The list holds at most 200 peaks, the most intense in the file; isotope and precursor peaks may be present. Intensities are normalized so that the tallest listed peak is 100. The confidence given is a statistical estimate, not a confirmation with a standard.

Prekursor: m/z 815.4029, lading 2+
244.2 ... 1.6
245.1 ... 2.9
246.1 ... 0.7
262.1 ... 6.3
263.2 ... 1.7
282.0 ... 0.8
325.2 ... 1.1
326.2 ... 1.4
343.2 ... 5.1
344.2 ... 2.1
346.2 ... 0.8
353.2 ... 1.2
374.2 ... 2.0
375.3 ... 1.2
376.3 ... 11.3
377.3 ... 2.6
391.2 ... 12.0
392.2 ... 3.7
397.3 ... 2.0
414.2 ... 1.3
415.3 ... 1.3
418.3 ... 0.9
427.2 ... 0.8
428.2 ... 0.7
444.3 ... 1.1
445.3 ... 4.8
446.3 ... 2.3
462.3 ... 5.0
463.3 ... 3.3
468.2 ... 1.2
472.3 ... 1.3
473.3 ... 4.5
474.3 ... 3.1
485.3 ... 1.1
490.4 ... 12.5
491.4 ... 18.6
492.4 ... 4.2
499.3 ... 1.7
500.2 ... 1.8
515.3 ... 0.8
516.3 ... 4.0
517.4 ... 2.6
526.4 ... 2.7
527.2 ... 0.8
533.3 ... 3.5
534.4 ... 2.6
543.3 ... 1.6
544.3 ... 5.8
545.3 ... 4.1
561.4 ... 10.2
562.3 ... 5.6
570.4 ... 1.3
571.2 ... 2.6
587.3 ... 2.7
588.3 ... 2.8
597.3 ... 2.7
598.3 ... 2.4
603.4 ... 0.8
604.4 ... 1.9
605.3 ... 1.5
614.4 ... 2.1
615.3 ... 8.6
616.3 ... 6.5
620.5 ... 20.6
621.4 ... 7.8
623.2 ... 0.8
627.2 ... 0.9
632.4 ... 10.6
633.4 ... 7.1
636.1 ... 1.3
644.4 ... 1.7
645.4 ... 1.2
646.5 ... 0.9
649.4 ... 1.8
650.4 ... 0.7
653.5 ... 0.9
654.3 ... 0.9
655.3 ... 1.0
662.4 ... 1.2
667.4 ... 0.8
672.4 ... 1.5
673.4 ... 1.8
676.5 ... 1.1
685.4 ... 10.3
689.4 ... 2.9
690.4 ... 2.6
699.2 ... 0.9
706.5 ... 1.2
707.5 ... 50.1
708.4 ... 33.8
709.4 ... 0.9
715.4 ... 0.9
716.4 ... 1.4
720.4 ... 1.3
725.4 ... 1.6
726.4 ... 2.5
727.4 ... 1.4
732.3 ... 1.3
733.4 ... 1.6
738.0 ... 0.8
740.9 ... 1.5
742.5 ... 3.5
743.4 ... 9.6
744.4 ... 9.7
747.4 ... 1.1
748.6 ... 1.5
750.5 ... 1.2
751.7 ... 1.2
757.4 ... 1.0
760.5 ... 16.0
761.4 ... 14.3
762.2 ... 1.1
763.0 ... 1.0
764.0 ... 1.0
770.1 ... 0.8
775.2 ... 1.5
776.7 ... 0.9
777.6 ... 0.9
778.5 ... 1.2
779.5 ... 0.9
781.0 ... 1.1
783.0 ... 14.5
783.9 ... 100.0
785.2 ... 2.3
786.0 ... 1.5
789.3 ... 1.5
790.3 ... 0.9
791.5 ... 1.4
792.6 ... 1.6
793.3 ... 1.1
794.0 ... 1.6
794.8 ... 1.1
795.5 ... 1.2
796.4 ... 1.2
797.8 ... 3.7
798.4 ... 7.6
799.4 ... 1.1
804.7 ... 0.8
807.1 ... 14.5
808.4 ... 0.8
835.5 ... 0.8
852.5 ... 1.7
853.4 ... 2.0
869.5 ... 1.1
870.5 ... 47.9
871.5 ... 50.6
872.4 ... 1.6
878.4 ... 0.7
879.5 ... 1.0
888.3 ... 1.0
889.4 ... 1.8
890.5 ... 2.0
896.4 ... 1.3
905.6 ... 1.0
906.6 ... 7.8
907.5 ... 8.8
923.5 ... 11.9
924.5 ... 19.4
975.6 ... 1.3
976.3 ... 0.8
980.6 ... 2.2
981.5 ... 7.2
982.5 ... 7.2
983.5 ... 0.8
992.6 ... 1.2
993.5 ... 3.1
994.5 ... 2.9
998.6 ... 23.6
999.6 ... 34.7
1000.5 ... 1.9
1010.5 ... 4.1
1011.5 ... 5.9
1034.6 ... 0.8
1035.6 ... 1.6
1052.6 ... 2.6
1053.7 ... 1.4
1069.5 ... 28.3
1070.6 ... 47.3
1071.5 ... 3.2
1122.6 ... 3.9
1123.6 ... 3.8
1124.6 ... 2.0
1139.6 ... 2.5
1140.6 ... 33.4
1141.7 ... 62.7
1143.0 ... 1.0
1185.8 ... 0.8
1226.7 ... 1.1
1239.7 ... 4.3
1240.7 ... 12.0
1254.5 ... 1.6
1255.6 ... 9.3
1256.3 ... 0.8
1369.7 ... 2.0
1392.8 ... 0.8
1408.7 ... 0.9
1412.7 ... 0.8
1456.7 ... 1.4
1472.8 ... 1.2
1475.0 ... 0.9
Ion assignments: 376.3 -> y1; 491.4 -> y2; 620.5 -> y3; 707.5 -> y4; 870.5 -> y5; 998.6 -> y6; 1069.5 -> y7; 1140.6 -> y8; 1239.7 -> y9; 262.1 -> b2; 391.2 -> b3; 490.4 -> b4; 561.4 -> b5; 632.4 -> b6; 760.5 -> b7; 923.5 -> b8; 1010.5 -> b9; 1139.6 -> b10; 689.4 -> y4-18; 853.4 -> y5-17; 980.6 -> y6-18; 981.5 -> y6-17; 1052.6 -> y7-17; 374.2 -> b3-17; 544.3 -> b5-17; 614.4 -> b6-18; 615.3 -> b6-17; 743.4 -> b7-17; 993.5 -> b9-17; 462.3 -> a4; 533.3 -> a5; 377.3 -> y1 iso1; 392.2 -> b3 iso1; 492.4 -> y2 iso1; 621.4 -> y3 iso1; 1053.7 -> y7-17 iso1
Sequence: FNEVAAQYSEDK[TMT6plex] - 0.99
Elemental formula: C69[13C]4H109N16[15N]O25
Precursor mass error: +1.7 ppm
Intensity explained: 36%
Bond coverage: 10 of 11
From protein: Peptidyl-prolyl cis-trans isomerase NIMA-interacting 4 (PIN4, Q9Y237)
Location: 64-75
Organism: Homo sapiens
Neutral mass: 1628.791 Da

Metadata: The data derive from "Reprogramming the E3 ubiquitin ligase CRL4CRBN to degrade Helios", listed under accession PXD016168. This one is from Homo sapiens. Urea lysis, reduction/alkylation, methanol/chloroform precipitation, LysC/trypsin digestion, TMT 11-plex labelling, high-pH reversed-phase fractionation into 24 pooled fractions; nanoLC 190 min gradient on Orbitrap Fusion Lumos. Recorded for this sample: run type: fraction series; strain: Jurkat; material: cells; health: T-cell acute lymphoblastic leukemia cell line; time: 4 hours; tmt channels: vehicle (DMSO) x3, ALV1 1 µM, ALV2 1 µM; fraction: 23. The protease here was trypsin. Acquisition: CID on Orbitrap Fusion Lumos. Expect fragment mass errors of up to 0.5 m/z.